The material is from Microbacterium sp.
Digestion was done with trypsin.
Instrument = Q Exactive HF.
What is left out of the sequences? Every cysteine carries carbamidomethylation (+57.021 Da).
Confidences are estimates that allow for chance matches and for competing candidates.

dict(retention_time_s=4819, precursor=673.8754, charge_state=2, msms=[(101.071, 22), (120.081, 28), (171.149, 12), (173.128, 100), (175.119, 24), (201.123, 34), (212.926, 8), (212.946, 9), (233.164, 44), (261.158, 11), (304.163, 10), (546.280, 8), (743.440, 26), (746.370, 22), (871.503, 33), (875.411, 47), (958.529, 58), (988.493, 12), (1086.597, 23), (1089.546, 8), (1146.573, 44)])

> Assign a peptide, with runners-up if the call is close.
LFQSGAAEAILAR 99%

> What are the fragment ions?
imm. Q: 101.071
imm. F: 120.081
y1: 175.119
a2: 233.164
b2: 261.158
y7: 743.440
y9: 871.503
b9: 875.411
y10: 958.529
b10: 988.493
y11: 1086.597

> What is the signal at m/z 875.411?
Ion b9 is the peak at m/z 875.411: the first 9 residues (LFQSGAAEA), charge 1+.

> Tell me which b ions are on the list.
b2, b9 and b10.

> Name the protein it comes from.
Protein translocase subunit SecA (secA, A0A147F6V5, Microbacterium testaceum), residues 594 to 606; number of other genes with the same peptide: 1.